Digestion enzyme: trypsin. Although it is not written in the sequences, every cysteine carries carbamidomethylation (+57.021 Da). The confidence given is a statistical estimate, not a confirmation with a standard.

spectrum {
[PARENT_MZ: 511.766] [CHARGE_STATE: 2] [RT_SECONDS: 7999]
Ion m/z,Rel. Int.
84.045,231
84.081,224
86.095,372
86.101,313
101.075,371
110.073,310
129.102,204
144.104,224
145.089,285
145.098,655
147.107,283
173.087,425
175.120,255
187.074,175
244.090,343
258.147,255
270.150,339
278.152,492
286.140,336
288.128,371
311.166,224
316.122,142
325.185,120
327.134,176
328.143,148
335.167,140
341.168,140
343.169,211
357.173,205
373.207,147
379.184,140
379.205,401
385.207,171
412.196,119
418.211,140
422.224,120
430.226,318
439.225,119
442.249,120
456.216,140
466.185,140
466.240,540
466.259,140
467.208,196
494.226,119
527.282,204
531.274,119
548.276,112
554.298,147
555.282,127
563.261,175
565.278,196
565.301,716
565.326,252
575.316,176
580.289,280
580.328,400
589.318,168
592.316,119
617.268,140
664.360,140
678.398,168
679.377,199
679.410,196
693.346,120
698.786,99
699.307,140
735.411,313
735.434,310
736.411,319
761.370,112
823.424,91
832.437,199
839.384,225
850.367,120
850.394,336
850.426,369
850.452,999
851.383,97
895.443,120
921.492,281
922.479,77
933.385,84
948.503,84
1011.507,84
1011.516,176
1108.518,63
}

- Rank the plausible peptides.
  TADGIVSTMK
Confidence: 0.99

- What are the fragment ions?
  imm. K-NH3 = 84.081; imm. L/I = 86.095; y1-H2O = 129.102; a2 = 145.098; y1 = 147.107; b2 = 173.087; ADG internal = 244.090; y2 = 278.152; DGI internal = 286.140; b3 = 288.128; b4-H2O = 327.134; ADGI internal = 357.173; y3 = 379.205; DGIV internal = 385.207; y4 = 466.240; y5-NH3 = 548.276; y5 = 565.301; y6 = 678.398; y7 = 735.411; y8-H2O = 832.437; y8 = 850.426; y9 = 921.492

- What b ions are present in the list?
  b2 and b3.